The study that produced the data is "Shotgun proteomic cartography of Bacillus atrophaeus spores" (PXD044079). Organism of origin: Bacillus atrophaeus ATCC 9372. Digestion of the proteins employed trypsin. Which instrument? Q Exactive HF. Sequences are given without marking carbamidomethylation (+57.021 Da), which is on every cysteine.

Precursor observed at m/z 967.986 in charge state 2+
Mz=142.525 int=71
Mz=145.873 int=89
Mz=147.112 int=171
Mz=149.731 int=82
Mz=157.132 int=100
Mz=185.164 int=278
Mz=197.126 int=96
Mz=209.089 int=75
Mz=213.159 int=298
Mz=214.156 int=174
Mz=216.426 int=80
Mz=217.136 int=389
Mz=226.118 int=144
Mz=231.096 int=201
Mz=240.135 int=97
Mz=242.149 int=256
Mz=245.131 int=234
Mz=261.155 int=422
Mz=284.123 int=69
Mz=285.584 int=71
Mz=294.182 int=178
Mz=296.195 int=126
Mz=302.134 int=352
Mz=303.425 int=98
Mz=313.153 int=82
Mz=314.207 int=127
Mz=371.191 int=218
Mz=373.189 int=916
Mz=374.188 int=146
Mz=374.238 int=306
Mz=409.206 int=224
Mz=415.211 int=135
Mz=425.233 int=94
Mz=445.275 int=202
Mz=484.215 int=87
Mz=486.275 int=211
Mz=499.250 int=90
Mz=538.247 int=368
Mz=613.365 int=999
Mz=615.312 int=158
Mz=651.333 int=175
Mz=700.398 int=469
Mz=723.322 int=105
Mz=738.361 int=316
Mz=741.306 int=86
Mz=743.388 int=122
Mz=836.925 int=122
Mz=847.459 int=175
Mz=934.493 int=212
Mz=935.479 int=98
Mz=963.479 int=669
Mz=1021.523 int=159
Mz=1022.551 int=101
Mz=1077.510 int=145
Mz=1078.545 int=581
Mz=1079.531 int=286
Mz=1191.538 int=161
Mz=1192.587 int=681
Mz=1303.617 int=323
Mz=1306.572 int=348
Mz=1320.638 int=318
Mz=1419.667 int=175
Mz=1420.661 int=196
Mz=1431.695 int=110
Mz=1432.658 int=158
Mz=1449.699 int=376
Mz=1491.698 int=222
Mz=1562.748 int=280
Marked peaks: {"147.112": "y(1)", "214.156": "internal LQ-CO", "217.136": "a(2)", "240.135": "internal PAA", "242.149": "internal LQ", "245.131": "b(2)", "261.155": "y(2)", "371.191": "internal QLE", "373.189": "b(3)", "374.238": "y(3)", "445.275": "y(4)", "486.275": "b(4)", "499.250": "internal QLEQ", "613.365": "y(6)", "615.312": "b(5)", "700.398": "y(7)", "743.388": "b(6)", "836.925": "y(16)-H2O(2+)", "847.459": "y(8)", "934.493": "y(9)", "1021.523": "y(10)", "1078.545": "y(11)", "1192.587": "y(12)", "1303.617": "y(13)-NH3", "1320.638": "y(13)", "1419.667": "b(13)", "1420.661": "b(13) isotope", "1431.695": "y(14)-H2O", "1432.658": "y(14)-NH3", "1449.699": "y(14)"}
Top hit: MLQLEQNGSSFSPAALNK - 99%
Mods: none
Chemical formula: C83H135N23O28S
Intensity explained: 58%
Cleavages seen: 16 of 17
Protein: D-alanine--D-alanine ligase (ddl, A0ABM5M4P5)
Order taken from the database: M1-L2
Further peaks fit a co-eluting peptide: LVTEALDNNPQSIEDFK/2 at m/z 966.98, with b(2) 213.159, y(2) 294.182, b(3) 314.207, y(3) 409.206, y(4) 538.247, y(5) 651.333, y(6) 738.361, y(8) 963.479